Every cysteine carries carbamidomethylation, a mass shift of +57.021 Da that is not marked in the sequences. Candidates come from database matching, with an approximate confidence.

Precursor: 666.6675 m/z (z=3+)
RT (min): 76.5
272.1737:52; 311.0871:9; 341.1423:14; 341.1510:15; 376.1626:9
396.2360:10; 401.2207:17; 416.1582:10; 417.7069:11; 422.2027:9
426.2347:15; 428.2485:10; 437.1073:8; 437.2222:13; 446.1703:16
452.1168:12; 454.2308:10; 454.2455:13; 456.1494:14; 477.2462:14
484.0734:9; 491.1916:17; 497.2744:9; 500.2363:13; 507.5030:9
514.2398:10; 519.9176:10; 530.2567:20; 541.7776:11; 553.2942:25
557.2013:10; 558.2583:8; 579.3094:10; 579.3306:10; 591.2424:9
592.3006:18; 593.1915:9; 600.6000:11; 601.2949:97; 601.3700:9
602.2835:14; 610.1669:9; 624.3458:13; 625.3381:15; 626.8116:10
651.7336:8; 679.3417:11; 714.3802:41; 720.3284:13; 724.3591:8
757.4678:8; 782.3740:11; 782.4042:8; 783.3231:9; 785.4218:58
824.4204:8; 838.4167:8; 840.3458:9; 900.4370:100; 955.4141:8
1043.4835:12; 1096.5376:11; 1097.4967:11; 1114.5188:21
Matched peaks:
mz,ion
272.1737,y2
401.2207,y3
530.2567,y4
601.2949,y5
714.3802,y6
785.4218,y7
900.4370,y8
624.3458,b7
376.1626,int(GNGF)
454.2308,int(PGADL)
Leading candidate: VAPGADLVGNGFDALAEEPR
Reliability: fairly confident
Also possible: none in contention
Molecular formula: C87H136N24O30
Bonds covered: 8 of 19
From protein: Complement component 6, duplicate 2 (LOC116034818, A0A8D0DE00)
Precursor neutral mass: 1996.981 Da
Residues the ladder does not order: V1-L7, V8-F12, P19-R20

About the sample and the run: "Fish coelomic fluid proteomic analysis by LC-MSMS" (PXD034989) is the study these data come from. enzyme=trypsin. Acquired on timsTOF Pro.